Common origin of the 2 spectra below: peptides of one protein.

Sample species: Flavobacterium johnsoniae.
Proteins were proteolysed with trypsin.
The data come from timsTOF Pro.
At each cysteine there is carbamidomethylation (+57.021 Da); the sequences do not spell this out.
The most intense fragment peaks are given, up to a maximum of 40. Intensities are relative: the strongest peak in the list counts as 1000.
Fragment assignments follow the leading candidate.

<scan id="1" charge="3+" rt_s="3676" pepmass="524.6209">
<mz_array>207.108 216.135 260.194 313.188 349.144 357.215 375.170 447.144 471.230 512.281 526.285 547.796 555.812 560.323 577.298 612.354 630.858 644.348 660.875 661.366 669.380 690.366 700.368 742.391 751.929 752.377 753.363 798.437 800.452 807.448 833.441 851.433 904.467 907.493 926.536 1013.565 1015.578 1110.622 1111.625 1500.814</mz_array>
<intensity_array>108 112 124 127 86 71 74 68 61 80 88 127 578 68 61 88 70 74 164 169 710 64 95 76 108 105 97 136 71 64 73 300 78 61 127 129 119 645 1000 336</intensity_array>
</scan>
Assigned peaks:
216.135 → internal SK
260.194 → y2
313.188 → internal PSK
349.144 → b3
555.812 → y9(2+)
612.354 → y10(2+)
660.875 → y11-NH3(2+)
669.380 → y11(2+)
742.391 → y12-NH3(2+)
798.437 → y6
926.536 → y7
1013.565 → y8
1110.622 → y9
1500.814 → y12
First choice: AYNLPSKEYFVLK
Est. probability: 99%
Next best: none

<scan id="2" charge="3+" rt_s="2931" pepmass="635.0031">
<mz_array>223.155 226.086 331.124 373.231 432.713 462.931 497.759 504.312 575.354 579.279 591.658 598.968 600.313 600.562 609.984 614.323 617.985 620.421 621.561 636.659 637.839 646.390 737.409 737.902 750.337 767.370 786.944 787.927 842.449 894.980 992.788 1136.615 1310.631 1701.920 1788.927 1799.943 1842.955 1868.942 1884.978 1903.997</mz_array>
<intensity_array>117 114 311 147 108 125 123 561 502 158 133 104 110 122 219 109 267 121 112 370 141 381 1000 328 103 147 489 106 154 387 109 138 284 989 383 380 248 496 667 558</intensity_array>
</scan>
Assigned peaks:
331.124 → b3
373.231 → y8(2+)
504.312 → y5
575.354 → y6
646.390 → y7
737.409 → y14(2+)
750.337 → b7-NH3
767.370 → b7
786.944 → y15(2+)
842.449 → y16-H2O(2+)
894.980 → y17(2+)
1310.631 → b12-H2O
1701.920 → y16
First choice: NSEVSLHIYDVAAGTAKK
Est. probability: 99%
Next best: none

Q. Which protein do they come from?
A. Dipeptidyl-peptidase-4 (SAMN05444388_101522, A0A1M5GQZ5).

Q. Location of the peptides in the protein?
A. NSEVSLHIYDVAAGTAKK (247-264), AYNLPSKEYFVLK (466-478).

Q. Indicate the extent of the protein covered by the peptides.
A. 31 of 723 residues, which is 4%.